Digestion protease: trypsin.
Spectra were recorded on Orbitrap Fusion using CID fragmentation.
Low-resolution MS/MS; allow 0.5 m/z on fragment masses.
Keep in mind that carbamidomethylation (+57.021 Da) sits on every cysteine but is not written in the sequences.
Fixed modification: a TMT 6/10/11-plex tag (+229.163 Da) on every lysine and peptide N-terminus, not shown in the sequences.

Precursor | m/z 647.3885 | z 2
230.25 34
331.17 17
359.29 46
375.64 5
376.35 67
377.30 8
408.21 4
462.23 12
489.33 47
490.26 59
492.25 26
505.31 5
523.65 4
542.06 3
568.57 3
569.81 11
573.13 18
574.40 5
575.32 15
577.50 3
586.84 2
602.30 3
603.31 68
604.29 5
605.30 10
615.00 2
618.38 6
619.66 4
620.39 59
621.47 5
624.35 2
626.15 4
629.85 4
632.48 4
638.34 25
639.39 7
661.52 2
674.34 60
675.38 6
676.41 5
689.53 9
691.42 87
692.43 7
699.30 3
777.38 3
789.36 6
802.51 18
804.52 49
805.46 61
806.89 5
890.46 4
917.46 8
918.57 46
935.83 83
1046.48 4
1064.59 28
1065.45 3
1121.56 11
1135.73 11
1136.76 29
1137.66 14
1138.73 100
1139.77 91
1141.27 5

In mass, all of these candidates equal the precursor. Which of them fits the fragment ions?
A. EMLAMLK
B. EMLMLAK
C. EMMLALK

EMLAMLK (A). The b and y ion matches total 12 for A, 8 for B and 9 for C.

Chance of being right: 0.99
Peak assignments:
376.35: y1
489.33: y2
620.39: y3
691.42: y4
804.52: y5
359.29: b1
490.26: b2
603.31: b3
674.34: b4
805.46: b5
918.57: b6
602.30: y3-18
331.17: a1
462.23: a2
575.32: a3
777.38: a5
890.46: a6
638.34: p-18(2+)
377.30: y1 iso1
604.29: b3 iso1
621.47: y3 iso1
675.38: b4 iso1
692.43: y4 iso1